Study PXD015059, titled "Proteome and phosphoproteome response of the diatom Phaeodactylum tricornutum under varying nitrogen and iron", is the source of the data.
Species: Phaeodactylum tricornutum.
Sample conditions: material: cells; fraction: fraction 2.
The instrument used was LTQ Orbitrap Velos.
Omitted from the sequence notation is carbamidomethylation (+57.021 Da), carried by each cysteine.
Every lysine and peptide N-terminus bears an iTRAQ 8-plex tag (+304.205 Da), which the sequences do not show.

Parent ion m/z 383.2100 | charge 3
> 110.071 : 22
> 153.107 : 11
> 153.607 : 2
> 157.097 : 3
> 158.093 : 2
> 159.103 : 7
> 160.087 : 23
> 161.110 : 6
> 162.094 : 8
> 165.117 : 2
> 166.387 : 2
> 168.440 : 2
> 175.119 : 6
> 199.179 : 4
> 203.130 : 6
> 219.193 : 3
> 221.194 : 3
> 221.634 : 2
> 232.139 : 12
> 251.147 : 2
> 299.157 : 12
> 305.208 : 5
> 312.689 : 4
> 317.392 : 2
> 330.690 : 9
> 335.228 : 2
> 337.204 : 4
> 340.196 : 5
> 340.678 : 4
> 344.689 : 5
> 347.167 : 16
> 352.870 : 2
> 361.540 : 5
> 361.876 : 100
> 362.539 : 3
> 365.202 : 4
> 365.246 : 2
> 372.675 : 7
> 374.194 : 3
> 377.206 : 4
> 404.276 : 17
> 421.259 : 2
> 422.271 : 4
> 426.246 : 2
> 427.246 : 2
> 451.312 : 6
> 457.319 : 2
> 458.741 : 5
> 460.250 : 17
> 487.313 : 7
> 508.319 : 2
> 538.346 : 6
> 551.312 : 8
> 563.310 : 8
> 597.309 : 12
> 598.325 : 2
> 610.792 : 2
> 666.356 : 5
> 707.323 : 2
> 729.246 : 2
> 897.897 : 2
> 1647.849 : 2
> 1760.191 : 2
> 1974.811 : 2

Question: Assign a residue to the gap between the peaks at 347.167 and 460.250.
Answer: Subtraction gives 113.083, which matches the residue mass of leucine or isoleucine (L/I) (113.084).

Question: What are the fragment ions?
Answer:
y(1) +R: 175.12
y(2) +G: 232.14
y(3) +D: 347.17
y(4) +L: 460.25
y(5) +H: 597.31
y(5)²⁺: 299.16
y(6)²⁺ +M[+15.9949]: 372.68
b(1) +V: 404.28
b(2) +M[+15.9949]: 551.31
b(3)²⁺ +H: 344.69
b(5)²⁺ +LD: 458.74
y(1)-NH3: 158.09
y(6)-CH4SO²⁺: 340.68
b(2)-CH4SO: 487.31
parent-CH4SO³⁺: 361.88
parent-H2O³⁺: 377.21
immonium H: 110.07
whole tag: 305.21

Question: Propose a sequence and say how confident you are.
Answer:
1) VM[+15.9949]HLDGR - 99%

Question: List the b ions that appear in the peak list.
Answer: b1, b2, b3 and b5.

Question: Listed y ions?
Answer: y1, y2, y3, y4, y5 and y6.

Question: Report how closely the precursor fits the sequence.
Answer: Compared with the calculated m/z (383.2114), the error amounts to -3.5 ppm.

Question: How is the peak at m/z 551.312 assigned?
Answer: The m/z 551.312 peak is b(2), meaning the first 2 residues (VM), charge 1+.